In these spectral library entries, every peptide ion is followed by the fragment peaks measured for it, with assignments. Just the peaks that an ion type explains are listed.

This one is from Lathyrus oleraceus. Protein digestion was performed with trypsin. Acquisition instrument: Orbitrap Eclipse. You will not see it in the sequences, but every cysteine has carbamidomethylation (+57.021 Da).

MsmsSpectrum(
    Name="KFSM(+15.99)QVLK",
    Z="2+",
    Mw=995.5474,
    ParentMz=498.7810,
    mz=np.array([84.044,84.080,86.096,120.081,129.101,130.086,147.113,258.160,259.144,260.197,276.171,319.652,359.266,363.134,462.202,466.783,487.324,489.777,490.269,570.362,621.271,638.298,657.393,673.367,709.370,720.339,721.391,737.365,786.451,804.461,850.448,868.459]),
    intensity=np.array([5,100,10,7,98,24,32,4,4,19,6,5,5,6,10,33,4,4,19,4,7,13,32,8,6,5,36,17,9,42,9,35]),
    ann=["immonium Q-NH3","immonium K-NH3","immonium L/I","immonium F","y1-H2O","y1-NH3","y1","b2-H2O","b2-NH3","y2","b2","b5^2","y3","internal-SM(+15.99)Q","internal-SM(+15.99)QV","precursor-CH4SO^2","y4","precursor-H2O^2","precursor-NH3^2","y5-CH4SO","b5-NH3","b5","y6-CH4SO","b6-CH4SO","a6","b6-NH3","y6","b6","b7-CH4SO","y7-CH4SO","b7","y7"]
)
Conf.: confident, 99%